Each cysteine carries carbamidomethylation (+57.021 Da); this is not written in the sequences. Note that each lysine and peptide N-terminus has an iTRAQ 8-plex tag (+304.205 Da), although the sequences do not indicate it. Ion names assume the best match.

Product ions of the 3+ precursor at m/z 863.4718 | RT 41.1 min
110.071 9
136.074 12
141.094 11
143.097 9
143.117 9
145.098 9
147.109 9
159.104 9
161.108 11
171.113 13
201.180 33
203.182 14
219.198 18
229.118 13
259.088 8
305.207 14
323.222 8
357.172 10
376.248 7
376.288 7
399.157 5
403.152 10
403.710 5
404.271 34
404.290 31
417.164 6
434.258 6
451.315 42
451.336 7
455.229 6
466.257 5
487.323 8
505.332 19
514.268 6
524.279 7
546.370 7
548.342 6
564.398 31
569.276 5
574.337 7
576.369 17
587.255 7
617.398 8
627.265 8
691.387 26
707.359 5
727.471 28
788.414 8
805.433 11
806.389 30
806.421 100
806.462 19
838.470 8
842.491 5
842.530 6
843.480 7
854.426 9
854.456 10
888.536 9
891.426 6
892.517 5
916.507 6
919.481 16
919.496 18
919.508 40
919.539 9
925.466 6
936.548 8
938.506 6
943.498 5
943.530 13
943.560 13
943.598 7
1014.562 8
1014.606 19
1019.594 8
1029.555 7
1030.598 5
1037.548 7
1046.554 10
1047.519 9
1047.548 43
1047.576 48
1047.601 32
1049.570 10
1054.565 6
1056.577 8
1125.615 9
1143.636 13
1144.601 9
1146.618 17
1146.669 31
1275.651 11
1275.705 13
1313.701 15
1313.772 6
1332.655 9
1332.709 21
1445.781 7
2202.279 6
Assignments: 451.315 y1, 564.398 y2, 727.471 y3, 842.491 y4, 943.530 y5, 1014.562 y6, 1143.636 y7, 1313.701 y9, 505.332 b2, 576.369 b3, 691.387 b4, 806.421 b5, 919.508 b6, 1047.576 b7, 1146.618 b8, 1275.651 b9, 1332.709 b10, 1445.781 b11, 1125.615 y7-H2O, 487.323 b2-H2O, 788.414 b5-H2O, 1029.555 b7-H2O, 376.288 a1, 417.164 internal EATD, 136.074 Imm-Y
Peptide matches:
- VTADDLQVEGIEATDYLK [0.99]
Mods: only the fixed ones; Precursor error: +3.6 ppm; Intensity explained: 38%; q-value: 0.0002; Order not shown by the fragments: V1-T2

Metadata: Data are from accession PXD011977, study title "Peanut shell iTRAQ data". The sample analysed here came from Arachis hypogaea. The sample: run type: fraction series; material: shell; extract: high-pH reversed-phase peptide fraction; itraq channels: mixed treatment conditions. Protein cleavage by trypsin. For these measurements the instrument was TripleTOF 5600.